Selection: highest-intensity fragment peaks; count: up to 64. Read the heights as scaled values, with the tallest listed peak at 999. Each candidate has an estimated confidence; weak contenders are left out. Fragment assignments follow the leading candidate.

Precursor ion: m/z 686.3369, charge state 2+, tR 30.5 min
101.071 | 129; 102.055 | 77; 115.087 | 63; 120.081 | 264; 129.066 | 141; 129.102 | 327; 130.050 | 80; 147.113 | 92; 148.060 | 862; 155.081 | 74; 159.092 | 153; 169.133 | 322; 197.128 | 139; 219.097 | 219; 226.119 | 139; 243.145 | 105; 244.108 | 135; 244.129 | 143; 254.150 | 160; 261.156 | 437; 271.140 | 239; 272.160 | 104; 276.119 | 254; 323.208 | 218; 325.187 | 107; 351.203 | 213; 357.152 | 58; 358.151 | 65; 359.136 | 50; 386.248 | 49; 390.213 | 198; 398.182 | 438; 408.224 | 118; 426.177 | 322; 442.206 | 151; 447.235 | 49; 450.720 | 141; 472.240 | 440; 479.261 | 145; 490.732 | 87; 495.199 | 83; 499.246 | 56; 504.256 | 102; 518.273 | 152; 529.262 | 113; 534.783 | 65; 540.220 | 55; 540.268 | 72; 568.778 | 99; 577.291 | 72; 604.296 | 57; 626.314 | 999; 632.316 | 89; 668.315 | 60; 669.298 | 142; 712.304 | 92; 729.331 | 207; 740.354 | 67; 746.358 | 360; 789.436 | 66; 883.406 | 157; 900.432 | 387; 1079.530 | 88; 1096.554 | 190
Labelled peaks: y1 (148.060); y2 (219.097); y3 (276.119); y5 (472.240); y6 (529.262); y7 (626.314); y8 (740.354); b2 (390.213); b3 (518.273); b4 (632.316); b5 (746.358); b7 (900.432); b7(2+) (450.720); b8(2+) (499.246); b9 (1096.554); b10(2+) (577.291); y1-18 (130.050); b5-17 (729.331); b7-17 (883.406); b7-17(2+) (442.206); b8-17(2+) (490.732); b9-17 (1079.530); b9-17(2+) (540.268); b10-17(2+) (568.778); b11-17(2+) (604.296); internal GA (129.066); internal PG (155.081); internal PV-28 (169.133); internal PV (197.128); internal GPV (254.150); internal PVGA (325.187); internal PGPV (351.203); internal QNN (357.152); internal PGPVG (408.224); internal PGPVGA (479.261); Q immonium (101.071); E immonium (102.055); F immonium (120.081)
Putative IDs:
#1 FK[GG]QNNPGPVGAE (confident)
Mods: a diglycine remnant of ubiquitin on K2 | Molecular formula: C59H90N18O20 | Bonds covered: 10 of 11 | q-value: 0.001 | Organism: Caenorhabditis elegans

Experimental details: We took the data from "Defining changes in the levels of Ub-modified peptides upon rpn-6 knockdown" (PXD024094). Taxonomy: Caenorhabditis elegans. Experimental condition: material: whole worms; genotype: wild type; time: day 5 of adulthood; extract: diGly (K-ε-GG) peptide enrichment; treatment: vector RNAi (control). Peptides were produced with trypsin as the protease. Instrument used: Q Exactive HF. Fragmentation used: HCD.